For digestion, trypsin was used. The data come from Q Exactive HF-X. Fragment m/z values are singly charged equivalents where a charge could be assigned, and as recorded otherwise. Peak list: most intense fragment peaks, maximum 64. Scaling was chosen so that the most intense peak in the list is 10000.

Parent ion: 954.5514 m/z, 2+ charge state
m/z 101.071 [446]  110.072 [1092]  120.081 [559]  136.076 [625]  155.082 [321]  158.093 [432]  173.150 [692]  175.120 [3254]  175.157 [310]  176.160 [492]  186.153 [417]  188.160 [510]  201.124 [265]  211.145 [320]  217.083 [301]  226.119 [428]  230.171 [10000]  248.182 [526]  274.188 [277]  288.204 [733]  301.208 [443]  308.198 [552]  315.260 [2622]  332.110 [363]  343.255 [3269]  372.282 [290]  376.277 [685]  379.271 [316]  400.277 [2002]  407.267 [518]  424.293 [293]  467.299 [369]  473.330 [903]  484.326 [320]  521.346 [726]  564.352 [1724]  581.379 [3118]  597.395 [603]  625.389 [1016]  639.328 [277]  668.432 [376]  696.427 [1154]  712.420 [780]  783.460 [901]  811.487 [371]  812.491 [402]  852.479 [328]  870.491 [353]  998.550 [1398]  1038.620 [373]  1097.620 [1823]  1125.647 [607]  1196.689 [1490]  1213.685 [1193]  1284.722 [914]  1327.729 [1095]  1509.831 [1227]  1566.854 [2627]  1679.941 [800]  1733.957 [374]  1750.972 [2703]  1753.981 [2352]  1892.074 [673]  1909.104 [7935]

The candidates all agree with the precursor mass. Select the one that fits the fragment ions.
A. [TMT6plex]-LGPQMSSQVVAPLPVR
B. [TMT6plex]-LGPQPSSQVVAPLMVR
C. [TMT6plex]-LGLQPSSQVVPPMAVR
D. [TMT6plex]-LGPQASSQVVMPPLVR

D fits best. The b and y ions that match come to 9 for A, 6 for B, 5 for C and 18 for D.

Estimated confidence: high, 99%
Peaks accounted for: immonium Q (101.071); y1-17 (158.093); y1 (175.120); cleaved tag (230.171); y2 (274.188); int. PPL (308.198); a1 (315.260); b1 (343.255); a2 (372.282); b2 (400.277); int. PPLV (407.267); y4-17 (467.299); y4 (484.326); y5-17 (564.352); y5 (581.379); a4 (597.395); b4 (625.389); a5 (668.432); b5 (696.427); y6 (712.420); b6 (783.460); y7 (811.487); b7-18 (852.479); b7 (870.491); b8 (998.550); y9 (1038.620); b9 (1097.620); y10 (1125.647); b10 (1196.689); b11 (1327.729)